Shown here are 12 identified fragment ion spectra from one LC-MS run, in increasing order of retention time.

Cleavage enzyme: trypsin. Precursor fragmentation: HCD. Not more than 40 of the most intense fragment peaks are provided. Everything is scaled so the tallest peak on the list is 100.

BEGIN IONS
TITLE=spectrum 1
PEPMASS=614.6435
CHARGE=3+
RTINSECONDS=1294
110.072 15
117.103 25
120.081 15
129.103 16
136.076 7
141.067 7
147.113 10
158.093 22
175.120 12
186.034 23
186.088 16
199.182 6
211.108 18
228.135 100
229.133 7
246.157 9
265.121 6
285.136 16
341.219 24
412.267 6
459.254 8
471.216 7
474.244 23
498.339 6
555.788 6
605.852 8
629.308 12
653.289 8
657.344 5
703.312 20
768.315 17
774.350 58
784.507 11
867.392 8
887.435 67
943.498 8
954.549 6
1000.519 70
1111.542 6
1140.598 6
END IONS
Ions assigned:
* 147.113 = y1
* 412.267 = y3
* 1140.598 = y11
* 186.088 = b2
* 129.103 = y1-H2O
* 158.093 = a2
* 110.072 = H immonium
Hits:
* NAGGAIAM(ox)DADATAALHKK, probability 0.90
Theoretical neutral mass: 1840.9101 Da
Precursor error: -0.8 ppm
Bond coverage: 4 of 18

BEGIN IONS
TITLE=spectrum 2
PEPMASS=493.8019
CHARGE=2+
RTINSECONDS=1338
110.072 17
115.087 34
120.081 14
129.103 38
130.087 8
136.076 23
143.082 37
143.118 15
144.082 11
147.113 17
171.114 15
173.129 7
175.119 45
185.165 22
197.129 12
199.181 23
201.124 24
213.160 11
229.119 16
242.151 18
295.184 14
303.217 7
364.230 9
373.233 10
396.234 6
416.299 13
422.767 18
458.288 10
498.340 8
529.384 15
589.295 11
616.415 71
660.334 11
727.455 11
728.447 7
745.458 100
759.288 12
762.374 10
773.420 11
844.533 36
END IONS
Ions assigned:
* 175.119 = y1
* 303.217 = y2
* 416.299 = y3
* 529.384 = y4
* 616.415 = y5
* 745.458 = y6
* 373.233 = y6++
* 844.533 = y7
* 422.767 = y7++
* 458.288 = y8++
* 143.082 = b2
* 242.151 = b3
* 727.455 = y6-H2O
* 364.230 = y6-H2O++
* 115.087 = a2
* 143.118 = internal AV-CO
* 171.114 = internal AV
* 173.129 = internal SI-CO
* 201.124 = internal SI
* 229.119 = internal VE
Hits:
* AAVESILKR, probability 0.99
Theoretical neutral mass: 985.5920 Da
Precursor error: -2.8 ppm
Bond coverage: 8 of 8

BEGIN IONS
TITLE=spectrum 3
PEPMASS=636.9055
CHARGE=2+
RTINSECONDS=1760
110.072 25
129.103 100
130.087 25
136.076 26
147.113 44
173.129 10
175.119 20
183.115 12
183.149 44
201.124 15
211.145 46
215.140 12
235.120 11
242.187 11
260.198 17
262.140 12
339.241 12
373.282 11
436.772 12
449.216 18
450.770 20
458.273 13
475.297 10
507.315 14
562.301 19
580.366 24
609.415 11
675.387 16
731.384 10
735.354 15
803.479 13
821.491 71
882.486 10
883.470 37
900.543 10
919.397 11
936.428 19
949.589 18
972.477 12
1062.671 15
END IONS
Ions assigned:
* 147.113 = y1
* 260.198 = y2
* 373.282 = y3
* 609.415 = y5
* 821.491 = y7
* 949.589 = y8
* 475.297 = y8++
* 1062.671 = y9
* 580.366 = y10++
* 211.145 = b2
* 900.543 = b8
* 450.770 = b8++
* 507.315 = b9++
* 129.103 = y1-H2O
* 130.087 = y1-NH3
* 242.187 = y2-H2O
* 803.479 = y7-H2O
* 183.149 = a2
* 339.241 = internal PLK
* 449.216 = internal PDHV
* 562.301 = internal PDHVL
* 675.387 = internal PDHVLL
* 110.072 = H immonium
Hits:
* LPLKPDHVLLK, probability 0.99
Theoretical neutral mass: 1271.7965 Da
Precursor error: -0.1 ppm
Bond coverage: 8 of 10

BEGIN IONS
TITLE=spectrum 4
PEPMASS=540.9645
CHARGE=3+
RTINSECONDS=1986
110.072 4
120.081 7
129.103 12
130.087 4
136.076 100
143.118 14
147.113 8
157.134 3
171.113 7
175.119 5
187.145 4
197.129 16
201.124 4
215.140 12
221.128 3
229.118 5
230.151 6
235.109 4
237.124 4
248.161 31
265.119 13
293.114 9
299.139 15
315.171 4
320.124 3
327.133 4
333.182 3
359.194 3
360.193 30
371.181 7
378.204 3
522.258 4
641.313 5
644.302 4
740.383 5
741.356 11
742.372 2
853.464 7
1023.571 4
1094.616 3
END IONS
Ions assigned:
* 175.119 = y1
* 641.313 = y6
* 740.383 = y7
* 853.464 = y8
* 1023.571 = y10
* 1094.616 = y11
* 171.113 = b2
* 143.118 = a2
* 110.072 = H immonium
Hits:
* AVEAGVAGIIVSNHGAR, probability 0.90
Theoretical neutral mass: 1619.8744 Da
Precursor error: -1.7 ppm
Bond coverage: 7 of 16

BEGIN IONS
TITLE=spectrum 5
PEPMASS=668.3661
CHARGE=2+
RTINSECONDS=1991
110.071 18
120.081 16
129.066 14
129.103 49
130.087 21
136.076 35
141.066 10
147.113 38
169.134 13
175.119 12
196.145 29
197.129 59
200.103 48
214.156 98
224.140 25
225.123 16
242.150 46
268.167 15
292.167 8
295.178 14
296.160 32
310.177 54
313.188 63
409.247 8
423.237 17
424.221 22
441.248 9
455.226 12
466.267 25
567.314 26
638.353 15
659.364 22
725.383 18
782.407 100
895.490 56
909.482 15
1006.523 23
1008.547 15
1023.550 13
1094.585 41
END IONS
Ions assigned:
* 147.113 = y1
* 310.177 = y2
* 409.247 = y3
* 466.267 = y4
* 567.314 = y5
* 638.353 = y6
* 725.383 = y7
* 782.407 = y8
* 895.490 = y9
* 1023.550 = y10
* 1094.585 = y11
* 242.150 = b2
* 313.188 = b3
* 441.248 = b4
* 129.103 = y1-H2O
* 130.087 = y1-NH3
* 292.167 = y2-H2O
* 1006.523 = y10-NH3
* 224.140 = b2-H2O
* 225.123 = b2-NH3
* 295.178 = b3-H2O
* 296.160 = b3-NH3
* 423.237 = b4-H2O
* 424.221 = b4-NH3
* 909.482 = b10-H2O
* 1008.547 = b11-H2O
* 214.156 = a2
* 659.364 = prec-H2O++
* 200.103 = internal AQ
* 136.076 = Y immonium
Hits:
* QLAQLGSATGVYK, probability 0.99
Theoretical neutral mass: 1334.7194 Da
Precursor error: -1.3 ppm
Bond coverage: 11 of 12

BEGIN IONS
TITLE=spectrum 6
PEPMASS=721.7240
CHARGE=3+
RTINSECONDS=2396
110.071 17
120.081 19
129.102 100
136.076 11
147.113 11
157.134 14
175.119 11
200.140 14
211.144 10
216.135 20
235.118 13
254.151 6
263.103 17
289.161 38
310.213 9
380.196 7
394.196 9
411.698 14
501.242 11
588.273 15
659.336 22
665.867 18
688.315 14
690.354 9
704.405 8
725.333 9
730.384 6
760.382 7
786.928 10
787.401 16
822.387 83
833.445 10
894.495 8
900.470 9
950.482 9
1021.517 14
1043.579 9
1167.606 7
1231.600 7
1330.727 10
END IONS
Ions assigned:
* 175.119 = y1
* 289.161 = y2
* 501.242 = y4
* 588.273 = y5
* 725.333 = y6
* 822.387 = y7
* 411.698 = y7++
* 950.482 = y8
* 1021.517 = y9
* 1330.727 = y12
* 665.867 = y12++
* 730.384 = y13++
* 786.928 = y14++
* 894.495 = y16++
* 263.103 = b2
* 704.405 = b6
* 833.445 = b7
* 1043.579 = b9
* 200.140 = internal AK
* 211.144 = internal PL
* 216.135 = internal SK
* 235.118 = internal PH
* 310.213 = internal PLV
* 110.071 = H immonium
* 120.081 = F immonium
Hits:
* FDISKLEPLVAKPHSPDNR, probability 0.99
Theoretical neutral mass: 2162.1484 Da
Precursor error: +0.8 ppm
Bond coverage: 14 of 18

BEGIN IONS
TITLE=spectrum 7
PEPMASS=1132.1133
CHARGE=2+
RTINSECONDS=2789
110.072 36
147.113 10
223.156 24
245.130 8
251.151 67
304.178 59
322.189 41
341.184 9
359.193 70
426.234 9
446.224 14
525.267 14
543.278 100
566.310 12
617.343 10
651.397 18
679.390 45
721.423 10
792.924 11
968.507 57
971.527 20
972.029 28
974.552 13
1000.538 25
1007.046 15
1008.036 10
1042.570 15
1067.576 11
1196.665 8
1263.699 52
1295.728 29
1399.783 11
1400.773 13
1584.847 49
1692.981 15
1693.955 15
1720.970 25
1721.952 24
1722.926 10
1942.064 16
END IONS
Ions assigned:
* 147.113 = y1
* 359.193 = y3
* 446.224 = y4
* 543.278 = y5
* 968.507 = y10
* 1067.576 = y11
* 1263.699 = y13
* 1584.847 = y16
* 792.924 = y16++
* 1942.064 = y19
* 971.527 = y19++
* 1007.046 = y20++
* 251.151 = b2
* 322.189 = b3
* 566.310 = b5
* 679.390 = b6
* 1000.538 = b9
* 1196.665 = b11
* 1295.728 = b12
* 1720.970 = b17
* 341.184 = y3-H2O
* 525.267 = y5-H2O
* 304.178 = b3-H2O
* 223.156 = a2
* 651.397 = a6
* 245.130 = internal PF
* 426.234 = internal PTGGI
* 617.343 = internal PSHPVV
* 110.072 = H immonium
* 972.029 = y19++ 13C
Hits:
* HLAPFLPSHPVVPTGGIPSPDK, probability 0.99
Theoretical neutral mass: 2262.2161 Da
Precursor error: -1.8 ppm
Bond coverage: 11 of 21

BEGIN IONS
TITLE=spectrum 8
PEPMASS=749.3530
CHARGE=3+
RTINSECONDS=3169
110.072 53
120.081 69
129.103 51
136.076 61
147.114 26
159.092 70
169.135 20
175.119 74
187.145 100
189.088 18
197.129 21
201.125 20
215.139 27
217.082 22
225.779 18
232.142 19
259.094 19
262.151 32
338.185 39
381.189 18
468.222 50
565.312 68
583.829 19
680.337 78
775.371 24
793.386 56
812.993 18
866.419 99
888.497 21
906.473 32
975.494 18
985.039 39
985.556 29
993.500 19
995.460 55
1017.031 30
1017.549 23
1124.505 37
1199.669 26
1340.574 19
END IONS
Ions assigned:
* 175.119 = y1
* 338.185 = y2
* 565.312 = y4
* 680.337 = y5
* 866.419 = y6
* 995.460 = y7
* 1124.505 = y8
* 1340.574 = y10
* 381.189 = b4
* 468.222 = b5
* 793.386 = b8
* 906.473 = b9
* 993.500 = b10
* 775.371 = b8-H2O
* 975.494 = b10-H2O
* 189.088 = internal SE-CO
* 201.125 = internal LS
* 217.082 = internal SE
* 259.094 = internal EE
* 110.072 = H immonium
* 136.076 = Y immonium
* 159.092 = W immonium
Hits:
* GSVHSPLDLSEEEWDNIYR, probability 0.99
Theoretical neutral mass: 2245.0287 Da
Precursor error: +3.7 ppm
Bond coverage: 12 of 18

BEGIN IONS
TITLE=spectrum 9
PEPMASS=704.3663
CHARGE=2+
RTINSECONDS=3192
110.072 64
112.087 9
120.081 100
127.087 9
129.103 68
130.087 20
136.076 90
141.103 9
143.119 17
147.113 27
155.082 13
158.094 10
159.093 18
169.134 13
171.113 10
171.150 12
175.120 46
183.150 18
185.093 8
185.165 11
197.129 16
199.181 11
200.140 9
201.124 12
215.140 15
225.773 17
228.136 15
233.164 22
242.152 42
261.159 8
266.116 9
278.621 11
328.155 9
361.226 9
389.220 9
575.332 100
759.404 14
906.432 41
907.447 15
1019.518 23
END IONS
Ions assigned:
* 175.120 = y1
* 575.332 = y5
* 906.432 = y8
* 1019.518 = y9
* 242.152 = b3
* 389.220 = b4
* 158.094 = y1-NH3
* 361.226 = a4
* 112.087 = R-NH3 immonium
* 120.081 = F immonium
Hits:
* AGIFISEDPGVFR, probability 0.90
Theoretical neutral mass: 1406.7194 Da
Precursor error: -1.0 ppm
Bond coverage: 5 of 12

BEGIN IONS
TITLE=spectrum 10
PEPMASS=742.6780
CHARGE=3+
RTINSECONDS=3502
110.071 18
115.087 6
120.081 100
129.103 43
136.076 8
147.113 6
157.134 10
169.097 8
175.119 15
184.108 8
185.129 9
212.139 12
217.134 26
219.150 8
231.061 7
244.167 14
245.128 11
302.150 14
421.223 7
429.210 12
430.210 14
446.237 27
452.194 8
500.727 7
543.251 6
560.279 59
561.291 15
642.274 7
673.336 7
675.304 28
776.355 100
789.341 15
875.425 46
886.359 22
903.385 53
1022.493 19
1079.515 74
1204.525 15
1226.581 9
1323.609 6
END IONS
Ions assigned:
* 175.119 = y1
* 446.237 = y4
* 560.279 = y5
* 675.304 = y6
* 776.355 = y7
* 875.425 = y8
* 1022.493 = y9
* 1079.515 = y10
* 1226.581 = y11
* 231.061 = b2
* 642.274 = b6
* 789.341 = b7
* 903.385 = b8
* 452.194 = b8++
* 500.727 = b9++
* 1204.525 = b11
* 245.128 = y2-NH3
* 429.210 = y4-NH3
* 543.251 = y5-NH3
* 886.359 = b8-NH3
* 169.097 = internal PA
* 302.150 = internal PFG
* 430.210 = internal PAFN
* 120.081 = F immonium
Hits:
* DDDKPAFNPFGFVTDNPSSR, probability 0.99
Theoretical neutral mass: 2225.0025 Da
Precursor error: +4.3 ppm
Bond coverage: 13 of 19

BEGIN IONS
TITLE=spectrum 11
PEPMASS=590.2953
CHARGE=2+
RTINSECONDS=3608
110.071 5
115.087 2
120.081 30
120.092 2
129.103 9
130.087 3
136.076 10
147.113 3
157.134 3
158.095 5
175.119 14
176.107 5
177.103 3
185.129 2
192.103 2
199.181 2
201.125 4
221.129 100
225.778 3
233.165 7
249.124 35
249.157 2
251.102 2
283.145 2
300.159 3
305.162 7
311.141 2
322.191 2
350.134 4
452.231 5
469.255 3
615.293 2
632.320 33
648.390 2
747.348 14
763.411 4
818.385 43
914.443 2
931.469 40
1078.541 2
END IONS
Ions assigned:
* 175.119 = y1
* 322.191 = y2
* 469.255 = y3
* 632.320 = y4
* 747.348 = y5
* 818.385 = y6
* 931.469 = y7
* 1078.541 = y8
* 249.124 = b2
* 158.095 = y1-NH3
* 305.162 = y2-NH3
* 452.231 = y3-NH3
* 615.293 = y4-NH3
* 914.443 = y7-NH3
* 221.129 = a2
* 157.134 = internal IA-CO
* 185.129 = internal IA
* 283.145 = internal YF-CO
* 300.159 = internal IAD
* 311.141 = internal YF
* 350.134 = internal ADY
* 120.081 = F immonium
* 136.076 = Y immonium
Hits:
* TFIADYFFR, probability 0.99
Theoretical neutral mass: 1178.5760 Da
Precursor error: +0.0 ppm
Bond coverage: 8 of 8

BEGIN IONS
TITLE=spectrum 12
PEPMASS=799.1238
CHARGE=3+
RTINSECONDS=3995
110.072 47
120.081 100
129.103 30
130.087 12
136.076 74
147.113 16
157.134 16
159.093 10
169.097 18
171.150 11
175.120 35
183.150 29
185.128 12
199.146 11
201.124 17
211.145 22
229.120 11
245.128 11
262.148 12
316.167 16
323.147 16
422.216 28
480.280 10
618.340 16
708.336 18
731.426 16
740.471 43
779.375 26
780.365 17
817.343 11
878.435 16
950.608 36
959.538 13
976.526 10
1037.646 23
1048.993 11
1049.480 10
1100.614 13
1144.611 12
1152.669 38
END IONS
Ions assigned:
* 175.120 = y1
* 740.471 = y6
* 950.608 = y8
* 1037.646 = y9
* 1152.669 = y10
* 323.147 = b3
* 422.216 = b4
* 618.340 = b6
* 731.426 = b7
* 959.538 = b9
* 1144.611 = b12
* 110.072 = H immonium
Hits:
* NAHVPVILDAGGVDSPIPLELLR, probability 0.90
Theoretical neutral mass: 2394.3271 Da
Precursor error: +9.4 ppm
Bond coverage: 11 of 22